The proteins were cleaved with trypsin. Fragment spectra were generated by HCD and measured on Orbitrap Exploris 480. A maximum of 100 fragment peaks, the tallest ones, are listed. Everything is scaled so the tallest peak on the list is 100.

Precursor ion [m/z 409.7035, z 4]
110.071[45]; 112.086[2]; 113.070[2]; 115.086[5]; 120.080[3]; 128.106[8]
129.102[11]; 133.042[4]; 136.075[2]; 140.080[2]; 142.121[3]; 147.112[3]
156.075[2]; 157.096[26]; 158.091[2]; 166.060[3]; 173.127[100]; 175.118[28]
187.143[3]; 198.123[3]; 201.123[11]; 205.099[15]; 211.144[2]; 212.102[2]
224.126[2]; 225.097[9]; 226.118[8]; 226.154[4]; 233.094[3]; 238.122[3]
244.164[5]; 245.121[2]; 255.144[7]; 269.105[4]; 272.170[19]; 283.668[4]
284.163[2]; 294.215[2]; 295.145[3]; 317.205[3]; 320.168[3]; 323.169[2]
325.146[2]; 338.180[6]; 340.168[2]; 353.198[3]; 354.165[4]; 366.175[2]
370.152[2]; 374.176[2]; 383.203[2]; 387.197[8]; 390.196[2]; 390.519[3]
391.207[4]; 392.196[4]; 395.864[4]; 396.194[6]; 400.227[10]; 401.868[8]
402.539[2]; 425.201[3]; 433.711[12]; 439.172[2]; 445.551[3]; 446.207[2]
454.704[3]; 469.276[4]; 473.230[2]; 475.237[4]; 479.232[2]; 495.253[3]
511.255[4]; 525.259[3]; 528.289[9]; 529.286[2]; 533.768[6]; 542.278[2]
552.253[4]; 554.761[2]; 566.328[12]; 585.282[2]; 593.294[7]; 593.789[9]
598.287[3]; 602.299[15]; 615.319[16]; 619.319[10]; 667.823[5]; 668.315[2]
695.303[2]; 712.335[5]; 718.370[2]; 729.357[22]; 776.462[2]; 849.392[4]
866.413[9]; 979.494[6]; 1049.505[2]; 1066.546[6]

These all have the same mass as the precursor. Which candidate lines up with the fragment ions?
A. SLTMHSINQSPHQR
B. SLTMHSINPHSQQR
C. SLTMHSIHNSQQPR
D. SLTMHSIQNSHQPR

It is C, SLTMHSIHNSQQPR.

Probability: 99%
Assigned peaks: H immonium = 110.07 | R-17 immonium = 112.09 | y1-17 = 158.09 | a2 = 173.13 | y1 = 175.12 | internal-QP-28 = 198.12 | b2 = 201.12 | internal-TM-28 = 205.10 | internal-HS = 225.10 | internal-QP = 226.12 | internal-TM = 233.09 | y2-17 = 255.14 | internal-MH = 269.11 | y2 = 272.17 | b3-18 = 284.16 | internal-HSI-18 = 320.17 | internal-HSI = 338.18 | internal-TMH = 370.15 | y3-17 = 383.20 | y3 = 400.23 | y10^3 = 401.87 | y7-17^2 = 425.20 | y7^2 = 433.71 | y11^3 = 445.55 | internal-HSIH = 475.24 | y12^3 = 479.23 | b9^2 = 511.26 | y9-17^2 = 525.26 | y4 = 528.29 | y9^2 = 533.77 | b5-18 = 552.25 | b10^2 = 554.76 | y10-18^2 = 593.29 | y10-17^2 = 593.79 | y5-17 = 598.29 | y10^2 = 602.30 | y5 = 615.32 | y11^2 = 667.82 | y6-17 = 712.34 | y6 = 729.36 | y7-17 = 849.39 | y7 = 866.41 | y8 = 979.49 | y9-17 = 1049.51 | y9 = 1066.55